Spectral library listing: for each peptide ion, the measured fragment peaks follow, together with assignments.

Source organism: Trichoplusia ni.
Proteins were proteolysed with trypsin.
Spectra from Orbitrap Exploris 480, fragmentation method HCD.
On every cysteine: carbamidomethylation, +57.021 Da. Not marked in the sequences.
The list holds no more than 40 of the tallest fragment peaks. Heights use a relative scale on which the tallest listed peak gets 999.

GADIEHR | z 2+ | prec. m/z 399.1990
129.07 715 b2
141.07 23
156.08 29
158.09 36 y1-17
159.08 28 int. AD-28
172.11 60
175.12 513 y1
187.07 69 int. AD
201.12 383 int. DI-28
212.11 36
221.10 26
229.12 55 int. DI
244.09 467 b3
249.10 60 int. EH-18
252.15 48
267.11 58 int. EH
277.14 23
277.66 153 y4^2
294.17 49 y2-18
295.15 88 y2-17
312.18 788 y2
326.17 27 y5-18^2
329.18 66
335.17 194 y5^2
370.69 159 y6^2
375.68 24
381.68 50
406.19 57
423.21 142 y3-18
424.20 57 y3-17
441.22 879 y3
451.21 36
554.31 523 y4
554.36 26
564.29 28
609.31 24
651.33 38 y5-18
652.31 82 y5-17
669.34 999 y5
679.32 28
Match confidence: very high